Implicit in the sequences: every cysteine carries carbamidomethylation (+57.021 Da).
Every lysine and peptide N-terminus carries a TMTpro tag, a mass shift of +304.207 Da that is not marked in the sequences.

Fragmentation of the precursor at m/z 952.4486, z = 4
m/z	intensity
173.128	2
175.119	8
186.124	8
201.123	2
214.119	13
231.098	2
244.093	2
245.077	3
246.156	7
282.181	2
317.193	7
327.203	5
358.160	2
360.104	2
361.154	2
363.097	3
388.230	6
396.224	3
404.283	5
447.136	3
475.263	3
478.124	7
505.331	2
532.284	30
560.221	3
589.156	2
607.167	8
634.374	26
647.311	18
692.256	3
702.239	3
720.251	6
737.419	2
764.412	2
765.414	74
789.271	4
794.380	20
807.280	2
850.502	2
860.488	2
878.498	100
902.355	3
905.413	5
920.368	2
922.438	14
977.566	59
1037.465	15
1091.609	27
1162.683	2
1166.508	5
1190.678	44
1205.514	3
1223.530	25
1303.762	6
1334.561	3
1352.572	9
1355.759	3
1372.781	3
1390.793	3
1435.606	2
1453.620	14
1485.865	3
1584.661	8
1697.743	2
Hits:
- VTEMLVNVLSICSDDELMTEGEDQFDGSAAAR - near certain
Modifications: only the fixed ones
Chemical formula: C152[13C]7H257N39[15N]2O60S3
Error: -0.1 ppm
Backbone bonds with an ion: 26 of 31
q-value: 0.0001
Source protein: Serine/threonine-protein phosphatase (Ppp3cb, A0A8I6A2X6)
Residues: 344-375
Species: Rattus norvegicus
Measured neutral mass: 3805.765 Da
What each peak is: 175.12 is y1, 246.16 is y2, 317.19 is y3, 388.23 is y4, 475.26 is y5, 532.28 is y6, 647.31 is y7, 794.38 is y8, 922.44 is y9, 1037.47 is y10, 1166.51 is y11, 1223.53 is y12, 1352.57 is y13, 1453.62 is y14, 1584.66 is y15, 1697.74 is y16, 404.28 is b1, 505.33 is b2, 634.37 is b3, 765.41 is b4, 878.50 is b5, 977.57 is b6, 1091.61 is b7, 1190.68 is b8, 1303.76 is b9, 1390.79 is b10, 905.41 is y9-NH3, 1205.51 is y12-H2O, 1334.56 is y13-H2O, 1435.61 is y14-H2O, 860.49 is b5-H2O, 1372.78 is b10-H2O, 1485.87 is b11-H2O, 737.42 is a4, 850.50 is a5, 1162.68 is a8, 173.13 is internal LS-CO, 186.12 is internal VN-CO, 201.12 is internal LS, 214.12 is internal VN, 231.10 is internal TE, 244.09 is internal DQ, 245.08 is internal DE, 327.20 is internal LVN, 358.16 is internal DEL, 360.10 is internal DDE, 361.15 is internal SIC, 363.10 is internal CSD, 447.14 is internal SDDE, 478.12 is internal CSDD

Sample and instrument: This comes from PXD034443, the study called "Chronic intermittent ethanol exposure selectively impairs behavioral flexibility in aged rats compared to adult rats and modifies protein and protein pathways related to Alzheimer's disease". Organism(s): Rattus norvegicus. Sample conditions: material: hippocampus; time: aged (70 weeks old at start); tmt mix: ethanol gavage and water gavage rats; fraction: 3. Proteins were cut into peptides with trypsin. The instrument was Q Exactive HF.